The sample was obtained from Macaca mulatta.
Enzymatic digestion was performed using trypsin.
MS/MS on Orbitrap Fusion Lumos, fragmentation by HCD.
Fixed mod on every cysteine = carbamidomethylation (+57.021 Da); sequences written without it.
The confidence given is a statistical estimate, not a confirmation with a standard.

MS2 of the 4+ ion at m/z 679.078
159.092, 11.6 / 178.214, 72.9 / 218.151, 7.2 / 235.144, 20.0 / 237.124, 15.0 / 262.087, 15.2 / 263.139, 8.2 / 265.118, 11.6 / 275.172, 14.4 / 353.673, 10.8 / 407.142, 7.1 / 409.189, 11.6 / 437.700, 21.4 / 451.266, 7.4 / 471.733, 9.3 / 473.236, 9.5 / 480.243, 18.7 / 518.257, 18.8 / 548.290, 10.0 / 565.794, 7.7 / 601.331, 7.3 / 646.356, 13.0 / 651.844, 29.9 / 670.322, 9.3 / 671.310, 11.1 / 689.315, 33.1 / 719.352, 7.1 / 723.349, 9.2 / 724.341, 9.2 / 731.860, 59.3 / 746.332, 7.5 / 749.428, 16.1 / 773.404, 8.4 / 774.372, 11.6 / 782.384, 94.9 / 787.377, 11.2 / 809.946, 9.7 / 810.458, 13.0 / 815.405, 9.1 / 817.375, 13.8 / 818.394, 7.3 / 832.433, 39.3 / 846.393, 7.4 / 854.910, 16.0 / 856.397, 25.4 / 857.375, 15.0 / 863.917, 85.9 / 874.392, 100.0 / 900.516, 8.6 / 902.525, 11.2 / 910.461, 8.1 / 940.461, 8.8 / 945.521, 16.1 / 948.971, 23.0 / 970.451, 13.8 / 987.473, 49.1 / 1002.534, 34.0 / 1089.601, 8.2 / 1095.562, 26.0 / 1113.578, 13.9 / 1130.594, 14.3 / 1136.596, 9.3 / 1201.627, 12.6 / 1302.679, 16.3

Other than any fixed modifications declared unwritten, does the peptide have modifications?
The answer is no.

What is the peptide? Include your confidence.
AGSKESEQGLYTCTAQGIWKNEQK 0.99

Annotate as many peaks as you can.
imm. W 159.092
b5++ 237.124
internal-TC 262.087
internal-YT 265.118
y2 275.172
b8++ 409.189
b9++ 437.700
b5 473.236
y4 518.257
y9++ 565.794
y10++ 601.331
y5 646.356
y11++ 651.844
b7-H2O 671.310
b7 689.315
y12-NH3++ 723.349
y12++ 731.860
y13++ 782.384
y6-NH3 815.405
b8 817.375
y6 832.433
a9 846.393
y14-H2O++ 854.910
b16++ 856.397
b9-NH3 857.375
y14++ 863.917
b9 874.392
y16-NH3++ 940.461
y7 945.521
y16++ 948.971
b10-NH3 970.451
b10 987.473
y8 1002.534
y9-NH3 1113.578
y9 1130.594
y10 1201.627
y11 1302.679